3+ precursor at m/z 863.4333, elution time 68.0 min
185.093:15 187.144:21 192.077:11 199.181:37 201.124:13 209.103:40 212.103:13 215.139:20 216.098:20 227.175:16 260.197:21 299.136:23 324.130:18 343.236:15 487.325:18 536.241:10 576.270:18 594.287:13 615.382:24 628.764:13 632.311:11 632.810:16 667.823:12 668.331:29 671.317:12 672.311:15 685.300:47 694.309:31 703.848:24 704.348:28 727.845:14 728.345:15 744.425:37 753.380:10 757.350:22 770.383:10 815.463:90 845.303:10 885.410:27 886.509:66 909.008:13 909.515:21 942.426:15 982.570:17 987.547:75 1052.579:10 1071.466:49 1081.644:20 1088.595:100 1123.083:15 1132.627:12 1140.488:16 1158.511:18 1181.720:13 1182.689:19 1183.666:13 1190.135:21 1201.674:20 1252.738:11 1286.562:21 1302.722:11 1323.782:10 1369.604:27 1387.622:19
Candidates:
1. LIDDHYQGESQTLTTAAEQNLLK [confident, 99%]
Monoisotopic mass: 2587.2766 Da
Precursor error: +0.6 ppm
Share of listed intensity explained: 57%
Cleavages seen: 17 of 22
Protein: DNA repair protein (MXAN_3572, Q1D6G1)
Precursor neutral mass: 2587.278 Da
Residues whose order the peaks leave open: D3-H5, T15-A16, L22-K23
Annotated peaks: {"260.20": "y2", "187.14": "y3^2", "487.33": "y4", "615.38": "y5", "744.43": "y6", "815.46": "y7", "987.55": "y9", "1088.60": "y10", "1201.67": "y11", "1302.72": "y12", "227.18": "b2", "594.29": "b5", "757.35": "b6", "885.41": "b7", "942.43": "b8", "1071.47": "b9", "536.24": "b9^2", "1158.51": "b10", "1286.56": "b11", "1387.62": "b12", "694.31": "b12^2", "1183.67": "y11-H2O", "1140.49": "b10-H2O", "1369.60": "b12-H2O", "685.30": "b12-H2O^2", "199.18": "a2", "215.14": "internal TL", "216.10": "internal SQ"}
Probable second peptide in the scan: AHDYALVHQDIAAVVEASRPVPVK, 3+, precursor 862.47. Ions: b2 209.10, b3 324.13, y3 343.24, b6 671.32, b7 770.38, y9 982.57

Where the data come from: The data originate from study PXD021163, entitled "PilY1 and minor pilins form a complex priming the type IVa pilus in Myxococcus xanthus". The sample is from Myxococcus xanthus DK 1622. Sample conditions: strain: DK1622 derivative. Digested with trypsin. The instrument was Q Exactive.